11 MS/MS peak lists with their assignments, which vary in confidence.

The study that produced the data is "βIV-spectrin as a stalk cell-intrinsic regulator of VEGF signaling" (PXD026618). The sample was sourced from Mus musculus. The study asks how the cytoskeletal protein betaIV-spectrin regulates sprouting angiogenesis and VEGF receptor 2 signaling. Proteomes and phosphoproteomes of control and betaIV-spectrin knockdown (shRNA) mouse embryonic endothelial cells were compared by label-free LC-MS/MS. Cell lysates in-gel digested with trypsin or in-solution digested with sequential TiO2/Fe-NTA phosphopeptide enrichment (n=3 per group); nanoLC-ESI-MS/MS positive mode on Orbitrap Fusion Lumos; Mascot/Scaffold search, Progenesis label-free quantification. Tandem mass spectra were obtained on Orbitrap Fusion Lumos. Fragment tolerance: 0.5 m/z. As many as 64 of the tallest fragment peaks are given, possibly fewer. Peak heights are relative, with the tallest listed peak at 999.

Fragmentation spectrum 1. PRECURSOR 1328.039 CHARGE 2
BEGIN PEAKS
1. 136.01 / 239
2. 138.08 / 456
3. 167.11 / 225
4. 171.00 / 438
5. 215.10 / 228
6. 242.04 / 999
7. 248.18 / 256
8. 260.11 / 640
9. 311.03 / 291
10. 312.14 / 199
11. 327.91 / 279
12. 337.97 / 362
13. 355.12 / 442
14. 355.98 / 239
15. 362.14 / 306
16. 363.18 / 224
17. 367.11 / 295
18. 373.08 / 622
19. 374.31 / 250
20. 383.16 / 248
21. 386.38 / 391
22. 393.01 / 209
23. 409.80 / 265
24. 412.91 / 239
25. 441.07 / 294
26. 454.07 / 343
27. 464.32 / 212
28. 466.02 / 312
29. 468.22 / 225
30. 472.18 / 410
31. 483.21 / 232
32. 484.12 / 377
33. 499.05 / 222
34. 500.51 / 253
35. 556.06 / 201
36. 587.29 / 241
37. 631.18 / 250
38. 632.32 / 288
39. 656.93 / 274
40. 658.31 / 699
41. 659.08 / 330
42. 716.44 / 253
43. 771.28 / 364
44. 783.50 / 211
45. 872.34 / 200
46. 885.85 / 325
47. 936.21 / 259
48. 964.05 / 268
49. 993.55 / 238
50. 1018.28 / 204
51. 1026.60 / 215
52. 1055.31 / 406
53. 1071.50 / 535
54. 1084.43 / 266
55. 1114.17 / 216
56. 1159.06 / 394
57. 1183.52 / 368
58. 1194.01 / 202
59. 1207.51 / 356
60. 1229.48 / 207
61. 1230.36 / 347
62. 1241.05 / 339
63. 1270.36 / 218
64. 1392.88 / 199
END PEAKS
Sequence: not identified

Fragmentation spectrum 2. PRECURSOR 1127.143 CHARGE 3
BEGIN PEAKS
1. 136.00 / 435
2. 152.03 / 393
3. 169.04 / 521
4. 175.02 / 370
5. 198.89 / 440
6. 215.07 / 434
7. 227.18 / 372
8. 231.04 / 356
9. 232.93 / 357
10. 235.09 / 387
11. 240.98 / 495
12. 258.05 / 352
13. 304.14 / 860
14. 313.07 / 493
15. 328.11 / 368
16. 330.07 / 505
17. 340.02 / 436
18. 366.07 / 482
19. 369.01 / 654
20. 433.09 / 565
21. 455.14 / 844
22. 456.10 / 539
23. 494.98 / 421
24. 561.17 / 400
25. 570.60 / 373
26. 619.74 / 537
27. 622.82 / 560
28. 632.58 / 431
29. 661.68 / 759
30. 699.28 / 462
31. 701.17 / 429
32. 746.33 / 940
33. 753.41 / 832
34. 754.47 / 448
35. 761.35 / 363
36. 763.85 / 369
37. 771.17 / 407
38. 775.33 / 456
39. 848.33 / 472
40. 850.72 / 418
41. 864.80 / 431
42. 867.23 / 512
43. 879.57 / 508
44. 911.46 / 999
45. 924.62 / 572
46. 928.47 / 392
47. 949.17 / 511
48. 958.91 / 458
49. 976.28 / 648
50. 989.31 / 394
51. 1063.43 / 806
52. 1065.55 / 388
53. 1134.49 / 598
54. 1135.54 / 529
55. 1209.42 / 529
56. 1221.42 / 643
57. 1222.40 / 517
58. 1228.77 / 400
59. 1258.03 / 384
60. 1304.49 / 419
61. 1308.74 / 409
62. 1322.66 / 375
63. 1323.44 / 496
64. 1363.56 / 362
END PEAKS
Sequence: none found

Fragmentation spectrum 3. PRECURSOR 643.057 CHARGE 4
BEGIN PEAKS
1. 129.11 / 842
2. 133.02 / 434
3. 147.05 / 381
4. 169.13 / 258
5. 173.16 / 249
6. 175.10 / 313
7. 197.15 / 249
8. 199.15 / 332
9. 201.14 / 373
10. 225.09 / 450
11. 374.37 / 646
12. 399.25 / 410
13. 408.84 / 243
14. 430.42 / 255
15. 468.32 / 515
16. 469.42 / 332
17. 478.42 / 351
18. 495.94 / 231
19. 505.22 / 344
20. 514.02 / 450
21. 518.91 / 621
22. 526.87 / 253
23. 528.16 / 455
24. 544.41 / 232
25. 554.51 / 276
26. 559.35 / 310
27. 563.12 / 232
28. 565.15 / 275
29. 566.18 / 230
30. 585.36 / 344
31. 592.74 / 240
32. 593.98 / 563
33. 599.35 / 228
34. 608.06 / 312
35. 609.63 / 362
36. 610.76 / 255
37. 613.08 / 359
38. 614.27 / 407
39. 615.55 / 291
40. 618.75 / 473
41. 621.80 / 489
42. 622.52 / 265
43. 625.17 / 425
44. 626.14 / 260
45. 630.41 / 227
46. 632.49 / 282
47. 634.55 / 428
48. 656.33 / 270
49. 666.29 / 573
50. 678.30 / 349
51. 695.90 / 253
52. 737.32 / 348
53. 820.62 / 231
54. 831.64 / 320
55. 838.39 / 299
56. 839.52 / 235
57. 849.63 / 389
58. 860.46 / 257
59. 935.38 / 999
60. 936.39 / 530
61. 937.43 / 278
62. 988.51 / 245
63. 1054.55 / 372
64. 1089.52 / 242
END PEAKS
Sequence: HSSSPLSPGGPT[+79.9663]HLAKPTATSSSER (fair); else HSSSPLS[+79.9663]PGGPTHLAKPTATSSSER (speculative)
The fragments leave the site open.
Protein: Nuclear receptor corepressor 2 (Ncor2, Q9WU42)
What each peak is (best match): 935.38 is y9; 666.29 is y6; 936.39 is y9 isotope; 618.75 is parent-H3PO4++++; 225.09 is b2; 399.25 is b4; 613.08 is b13-H3PO4++; 478.42 is y4; 737.32 is y7; 175.10 is y1; 838.39 is y8; 615.55 is y12-H2O++; 565.15 is y5; 860.46 is y16++; 197.15 is a2; 988.51 is y20-H3PO4++; 544.41 is b12-H3PO4++

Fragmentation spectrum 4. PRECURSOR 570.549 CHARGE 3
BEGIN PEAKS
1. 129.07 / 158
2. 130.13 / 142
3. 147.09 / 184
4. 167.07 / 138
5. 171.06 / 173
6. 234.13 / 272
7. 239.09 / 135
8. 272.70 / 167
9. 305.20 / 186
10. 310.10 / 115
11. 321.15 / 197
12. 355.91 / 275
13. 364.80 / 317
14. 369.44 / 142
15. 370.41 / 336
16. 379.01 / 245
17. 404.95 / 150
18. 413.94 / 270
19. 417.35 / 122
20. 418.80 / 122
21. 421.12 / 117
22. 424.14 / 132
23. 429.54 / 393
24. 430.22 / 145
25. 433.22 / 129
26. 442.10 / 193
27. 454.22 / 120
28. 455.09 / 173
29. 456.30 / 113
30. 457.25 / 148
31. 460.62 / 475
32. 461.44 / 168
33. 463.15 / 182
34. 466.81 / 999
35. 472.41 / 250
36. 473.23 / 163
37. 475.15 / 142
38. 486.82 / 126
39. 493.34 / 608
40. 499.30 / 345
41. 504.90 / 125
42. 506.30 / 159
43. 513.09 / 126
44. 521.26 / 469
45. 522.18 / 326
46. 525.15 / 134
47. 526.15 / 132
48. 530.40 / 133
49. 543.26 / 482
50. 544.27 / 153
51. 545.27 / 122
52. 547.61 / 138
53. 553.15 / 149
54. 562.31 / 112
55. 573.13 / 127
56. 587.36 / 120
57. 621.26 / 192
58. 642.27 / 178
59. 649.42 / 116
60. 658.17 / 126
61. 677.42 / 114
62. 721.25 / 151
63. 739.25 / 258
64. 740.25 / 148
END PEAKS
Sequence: ES[+79.9663]SRS[+79.9663]PS[+79.9663]PVTHASK (tentative); else ES[+79.9663]S[+79.9663]RSPS[+79.9663]PVTHASK (speculative); else ESS[+79.9663]RS[+79.9663]PS[+79.9663]PVTHASK (speculative); else ES[+79.9663]S[+79.9663]RS[+79.9663]PSPVTHASK (speculative)
The fragments leave the site open.
Protein: Breast cancer type 1 susceptibility protein homolog (Brca1, P48754)
What each peak is (best match): 543.26 is y5; 370.41 is y7++; 234.13 is y2; 739.25 is b12++ or y7; 442.10 is y4 or b4-H3PO4; 305.20 is y3; 147.09 is y1; 642.27 is y6; 129.07 is y1-H2O; 544.27 is y5 isotope

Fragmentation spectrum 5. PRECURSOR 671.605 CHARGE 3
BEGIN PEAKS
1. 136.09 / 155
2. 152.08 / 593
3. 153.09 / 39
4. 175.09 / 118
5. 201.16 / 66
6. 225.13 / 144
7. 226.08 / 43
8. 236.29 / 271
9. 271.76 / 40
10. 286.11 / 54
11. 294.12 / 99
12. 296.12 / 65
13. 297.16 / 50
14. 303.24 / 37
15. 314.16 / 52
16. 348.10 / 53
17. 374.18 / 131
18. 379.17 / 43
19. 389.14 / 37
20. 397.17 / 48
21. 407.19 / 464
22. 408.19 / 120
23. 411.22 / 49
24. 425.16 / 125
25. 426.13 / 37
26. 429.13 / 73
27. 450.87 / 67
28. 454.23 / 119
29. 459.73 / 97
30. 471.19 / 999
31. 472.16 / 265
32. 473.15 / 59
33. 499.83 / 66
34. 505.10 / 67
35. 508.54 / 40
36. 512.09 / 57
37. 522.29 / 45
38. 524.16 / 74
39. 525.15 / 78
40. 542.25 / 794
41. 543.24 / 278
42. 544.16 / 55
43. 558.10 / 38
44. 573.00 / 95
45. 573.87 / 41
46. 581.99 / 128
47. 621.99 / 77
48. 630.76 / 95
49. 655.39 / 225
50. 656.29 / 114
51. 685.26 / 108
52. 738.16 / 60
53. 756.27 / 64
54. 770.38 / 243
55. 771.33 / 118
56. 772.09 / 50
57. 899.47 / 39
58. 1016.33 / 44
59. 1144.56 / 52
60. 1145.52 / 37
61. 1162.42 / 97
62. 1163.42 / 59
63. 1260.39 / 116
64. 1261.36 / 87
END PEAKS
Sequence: HSSLPT[+79.9663]ES[+79.9663]DEDIAPAQR (good); else HSS[+79.9663]LPTES[+79.9663]DEDIAPAQR (speculative)
The fragments leave the site open.
Modified residues: phosphorylation on T6 and phosphorylation on S8
Elemental formula: C76H123N23O37P2
Protein: AP-3 complex subunit delta-1 (Ap3d1, O54774)
What each peak is (best match): 471.19 is y4; 542.25 is y5; 152.08 is y2++; 407.19 is b4-H2O; 543.24 is y5 isotope; 236.29 is y4++; 472.16 is y4 isotope; 770.38 is y7; 655.39 is y6; 225.13 is b2; 374.18 is y3; 425.16 is b4; 408.19 is b4-H2O isotope; 454.23 is y4-NH3; 175.09 is y1; 1260.39 is b11-H3PO4; 656.29 is y6 isotope; 685.26 is b6-H2O; 294.12 is b3-H2O; 630.76 is b11-H3PO4++; 573.00 is b10-H3PO4++; 1261.36 is b11-H3PO4 isotope; 286.11 is y2-NH3; 397.17 is a4; 522.29 is b5; 1016.33 is b9-H3PO4; 271.76 is y5++; 508.54 is b9-H3PO4++; 899.47 is y8; 426.13 is b4 isotope

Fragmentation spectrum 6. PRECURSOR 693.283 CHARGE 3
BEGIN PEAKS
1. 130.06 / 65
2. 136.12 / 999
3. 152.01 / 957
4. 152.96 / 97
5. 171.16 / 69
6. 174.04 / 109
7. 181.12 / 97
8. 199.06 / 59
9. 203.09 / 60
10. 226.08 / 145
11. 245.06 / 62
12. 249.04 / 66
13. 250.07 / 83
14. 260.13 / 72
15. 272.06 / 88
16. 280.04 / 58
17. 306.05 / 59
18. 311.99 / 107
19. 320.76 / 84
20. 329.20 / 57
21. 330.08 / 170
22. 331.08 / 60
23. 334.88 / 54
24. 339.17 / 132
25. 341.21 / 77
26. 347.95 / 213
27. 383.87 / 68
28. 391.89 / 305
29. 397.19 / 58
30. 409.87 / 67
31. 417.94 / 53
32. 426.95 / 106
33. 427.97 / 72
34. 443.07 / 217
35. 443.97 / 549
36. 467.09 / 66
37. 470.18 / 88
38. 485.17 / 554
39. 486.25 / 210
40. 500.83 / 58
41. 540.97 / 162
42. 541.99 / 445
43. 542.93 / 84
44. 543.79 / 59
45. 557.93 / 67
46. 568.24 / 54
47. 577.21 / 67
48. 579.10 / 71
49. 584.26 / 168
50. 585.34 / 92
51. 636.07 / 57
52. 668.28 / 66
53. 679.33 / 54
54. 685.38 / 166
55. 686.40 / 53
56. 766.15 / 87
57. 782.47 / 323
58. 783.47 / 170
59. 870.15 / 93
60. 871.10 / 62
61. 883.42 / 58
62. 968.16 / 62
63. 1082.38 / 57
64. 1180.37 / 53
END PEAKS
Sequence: RDS[+79.9663]ESES[+79.9663]DETPTVPQLK (tentative); else RDS[+79.9663]ES[+79.9663]ESDETPTVPQLK (tentative); else RDS[+79.9663]ESESDET[+79.9663]PTVPQLK (speculative)
The fragments leave the site open.
Protein: H/ACA ribonucleoprotein complex subunit DKC1 (Dkc1, Q9ESX5)
What each peak is (best match): 485.17 is y4; 782.47 is y7; 391.89 is y7++; 486.25 is y4 isotope; 783.47 is y7 isotope; 584.26 is y5; 685.38 is y6; 426.95 is b7-H3PO4++; 272.06 is b2; 470.18 is b4-H3PO4; 766.15 is b6-H2O; 341.21 is b3-H3PO4; 260.13 is y2; 171.16 is b3-H3PO4++; 668.28 is y6-NH3; 130.06 is y1-NH3; 968.16 is b8-H3PO4; 883.42 is y8; 568.24 is b4; 686.40 is y6 isotope

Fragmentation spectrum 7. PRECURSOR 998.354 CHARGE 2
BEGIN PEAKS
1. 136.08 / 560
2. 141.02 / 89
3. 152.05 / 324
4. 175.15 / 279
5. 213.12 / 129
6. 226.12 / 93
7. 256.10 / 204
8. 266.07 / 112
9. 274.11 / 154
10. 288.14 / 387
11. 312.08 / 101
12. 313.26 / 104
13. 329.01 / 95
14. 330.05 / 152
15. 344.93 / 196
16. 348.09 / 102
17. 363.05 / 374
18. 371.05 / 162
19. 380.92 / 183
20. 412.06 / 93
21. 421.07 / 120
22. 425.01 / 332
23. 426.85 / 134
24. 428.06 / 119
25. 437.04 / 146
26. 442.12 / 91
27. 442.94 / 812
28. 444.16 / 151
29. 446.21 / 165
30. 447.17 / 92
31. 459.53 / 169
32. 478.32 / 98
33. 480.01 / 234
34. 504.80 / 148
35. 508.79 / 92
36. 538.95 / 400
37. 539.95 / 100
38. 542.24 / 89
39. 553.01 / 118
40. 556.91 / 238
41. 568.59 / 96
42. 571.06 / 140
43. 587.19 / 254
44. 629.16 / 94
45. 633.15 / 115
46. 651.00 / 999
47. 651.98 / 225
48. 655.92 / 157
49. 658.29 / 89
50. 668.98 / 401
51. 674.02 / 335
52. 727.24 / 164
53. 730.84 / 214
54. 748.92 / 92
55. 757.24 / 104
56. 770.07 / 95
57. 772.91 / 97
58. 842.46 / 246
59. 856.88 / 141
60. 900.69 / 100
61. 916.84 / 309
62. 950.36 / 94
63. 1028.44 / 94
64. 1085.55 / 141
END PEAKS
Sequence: unidentified

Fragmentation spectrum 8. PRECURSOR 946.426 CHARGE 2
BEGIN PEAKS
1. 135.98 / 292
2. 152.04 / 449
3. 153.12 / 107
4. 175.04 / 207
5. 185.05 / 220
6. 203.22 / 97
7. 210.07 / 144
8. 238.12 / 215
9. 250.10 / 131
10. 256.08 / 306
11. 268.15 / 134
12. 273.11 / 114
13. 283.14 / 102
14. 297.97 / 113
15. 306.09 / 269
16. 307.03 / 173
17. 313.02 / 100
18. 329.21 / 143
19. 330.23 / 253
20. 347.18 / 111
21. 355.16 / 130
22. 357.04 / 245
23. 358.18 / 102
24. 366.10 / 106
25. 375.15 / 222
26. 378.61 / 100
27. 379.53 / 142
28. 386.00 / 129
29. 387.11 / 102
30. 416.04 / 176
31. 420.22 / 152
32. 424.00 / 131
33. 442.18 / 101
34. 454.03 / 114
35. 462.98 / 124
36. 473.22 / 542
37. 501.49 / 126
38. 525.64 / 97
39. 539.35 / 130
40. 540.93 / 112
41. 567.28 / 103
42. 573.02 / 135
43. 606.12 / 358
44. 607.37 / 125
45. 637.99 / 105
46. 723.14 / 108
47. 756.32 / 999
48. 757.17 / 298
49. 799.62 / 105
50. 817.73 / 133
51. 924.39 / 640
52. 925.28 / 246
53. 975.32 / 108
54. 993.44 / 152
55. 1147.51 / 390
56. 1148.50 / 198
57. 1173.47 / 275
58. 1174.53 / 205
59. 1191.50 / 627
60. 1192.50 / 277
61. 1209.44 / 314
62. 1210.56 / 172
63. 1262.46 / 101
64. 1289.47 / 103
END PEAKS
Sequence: TTATLDPTS[+79.9663]PAPGEGPSGR (good); else TTATLDPT[+79.9663]SPAPGEGPSGR (speculative)
The fragments leave the site open.
Modified residues: phosphorylation on S9
Elemental formula: C75H123N22O33P
Protein: TCF3 fusion partner homolog (Tfpt, Q3U1J1)
What each peak is (best match): 756.32 is y8; 924.39 is y10; 1191.50 is y13-H3PO4; 473.22 is y5; 256.08 is b3-H2O; 757.17 is y8 isotope; 1192.50 is y12 or b13-H3PO4; 925.28 is y10 isotope; 357.04 is b4-H2O; 375.15 is b4; 185.05 is b2-H2O; 175.04 is y1 or a2; 416.04 is y4; 993.44 is y11-H3PO4; 462.98 is y10++; 347.18 is a4; 1289.47 is y13

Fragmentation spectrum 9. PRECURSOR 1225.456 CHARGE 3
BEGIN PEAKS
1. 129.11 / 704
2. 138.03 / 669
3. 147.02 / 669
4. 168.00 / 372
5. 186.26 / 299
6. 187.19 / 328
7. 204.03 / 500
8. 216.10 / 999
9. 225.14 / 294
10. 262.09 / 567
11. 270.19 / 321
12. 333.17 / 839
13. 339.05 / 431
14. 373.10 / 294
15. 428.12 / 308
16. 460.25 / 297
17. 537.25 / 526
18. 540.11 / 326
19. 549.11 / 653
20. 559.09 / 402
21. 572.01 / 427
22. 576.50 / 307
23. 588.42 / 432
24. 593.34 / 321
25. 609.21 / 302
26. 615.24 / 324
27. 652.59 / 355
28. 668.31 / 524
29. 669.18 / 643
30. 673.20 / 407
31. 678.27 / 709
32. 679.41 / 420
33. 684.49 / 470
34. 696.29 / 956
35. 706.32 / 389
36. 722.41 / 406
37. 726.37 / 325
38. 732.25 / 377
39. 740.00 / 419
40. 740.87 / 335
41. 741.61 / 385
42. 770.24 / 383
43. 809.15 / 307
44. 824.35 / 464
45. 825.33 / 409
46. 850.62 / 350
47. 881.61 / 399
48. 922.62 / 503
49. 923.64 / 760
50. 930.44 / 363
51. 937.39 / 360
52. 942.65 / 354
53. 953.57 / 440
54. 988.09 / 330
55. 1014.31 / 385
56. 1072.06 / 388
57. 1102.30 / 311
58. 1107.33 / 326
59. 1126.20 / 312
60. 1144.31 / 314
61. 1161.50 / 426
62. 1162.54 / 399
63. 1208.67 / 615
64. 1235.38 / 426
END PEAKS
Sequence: SQLDDHPES[+79.9663]DEENFVDVGDDS[+79.9663]DDEKFTDADK via the M+1 peak (tentative); else SQLDDHPES[+79.9663]DEEN[+0.9840]FVDVGDDS[+79.9663]DDEKFTDADK (speculative); else S[+79.9663]QLDDHPESDEENFVDVGDDS[+79.9663]DDEKFTDADK via the M+1 peak (speculative)
Protein: CCAAT/enhancer-binding protein zeta (Cebpz, P53569)
What each peak is (best match): 216.10 is b2; 696.29 is y6 or b6; 333.17 is y3; 678.27 is b6-H2O or y6-H2O; 129.11 is y1-H2O; 147.02 is y1; 549.11 is y5; 262.09 is y2; 824.35 is y7; 953.57 is y8; 1235.38 is y21++ or b11-H3PO4; 740.00 is b13-H3PO4++

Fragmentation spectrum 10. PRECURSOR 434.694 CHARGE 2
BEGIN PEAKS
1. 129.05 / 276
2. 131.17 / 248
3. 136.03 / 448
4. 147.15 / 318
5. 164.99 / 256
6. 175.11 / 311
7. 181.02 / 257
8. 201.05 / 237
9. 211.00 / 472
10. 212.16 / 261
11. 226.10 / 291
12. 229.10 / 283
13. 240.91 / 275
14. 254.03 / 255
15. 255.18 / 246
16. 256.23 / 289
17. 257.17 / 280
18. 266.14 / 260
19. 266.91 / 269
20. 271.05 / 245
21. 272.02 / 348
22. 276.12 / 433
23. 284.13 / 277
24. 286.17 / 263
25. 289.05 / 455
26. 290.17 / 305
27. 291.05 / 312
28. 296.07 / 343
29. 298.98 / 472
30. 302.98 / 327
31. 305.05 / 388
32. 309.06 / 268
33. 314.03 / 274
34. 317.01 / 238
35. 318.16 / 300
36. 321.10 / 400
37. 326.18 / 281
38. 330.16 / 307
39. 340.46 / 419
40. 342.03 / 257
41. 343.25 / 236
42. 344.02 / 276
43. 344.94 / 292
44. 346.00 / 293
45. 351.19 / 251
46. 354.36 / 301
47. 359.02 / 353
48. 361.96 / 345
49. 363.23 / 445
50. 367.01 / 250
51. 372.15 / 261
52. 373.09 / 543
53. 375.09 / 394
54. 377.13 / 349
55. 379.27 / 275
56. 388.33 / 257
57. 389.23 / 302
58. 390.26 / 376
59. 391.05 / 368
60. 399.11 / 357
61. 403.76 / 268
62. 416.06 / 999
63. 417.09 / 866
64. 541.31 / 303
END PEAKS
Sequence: none found

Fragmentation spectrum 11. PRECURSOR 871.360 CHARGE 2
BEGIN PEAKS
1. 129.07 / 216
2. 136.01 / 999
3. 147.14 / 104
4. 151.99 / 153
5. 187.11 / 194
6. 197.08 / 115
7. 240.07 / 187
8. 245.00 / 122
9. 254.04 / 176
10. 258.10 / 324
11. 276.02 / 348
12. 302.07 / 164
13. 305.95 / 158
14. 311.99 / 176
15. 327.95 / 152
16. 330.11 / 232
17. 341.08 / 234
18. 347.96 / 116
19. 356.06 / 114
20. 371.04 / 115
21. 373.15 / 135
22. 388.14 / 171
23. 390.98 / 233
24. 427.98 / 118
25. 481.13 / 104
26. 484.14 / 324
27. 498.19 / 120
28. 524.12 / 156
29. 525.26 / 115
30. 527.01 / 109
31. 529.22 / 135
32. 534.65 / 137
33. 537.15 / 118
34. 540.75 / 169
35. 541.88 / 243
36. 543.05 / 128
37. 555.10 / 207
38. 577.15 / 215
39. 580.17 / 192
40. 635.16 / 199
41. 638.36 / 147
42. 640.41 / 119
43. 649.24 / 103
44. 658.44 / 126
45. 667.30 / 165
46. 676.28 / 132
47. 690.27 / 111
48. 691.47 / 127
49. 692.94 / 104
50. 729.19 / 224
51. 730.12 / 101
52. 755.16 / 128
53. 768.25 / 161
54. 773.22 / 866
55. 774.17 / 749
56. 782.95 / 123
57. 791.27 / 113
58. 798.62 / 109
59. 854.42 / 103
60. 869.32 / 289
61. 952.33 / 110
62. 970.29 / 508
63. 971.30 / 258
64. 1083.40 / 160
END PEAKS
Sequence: unidentified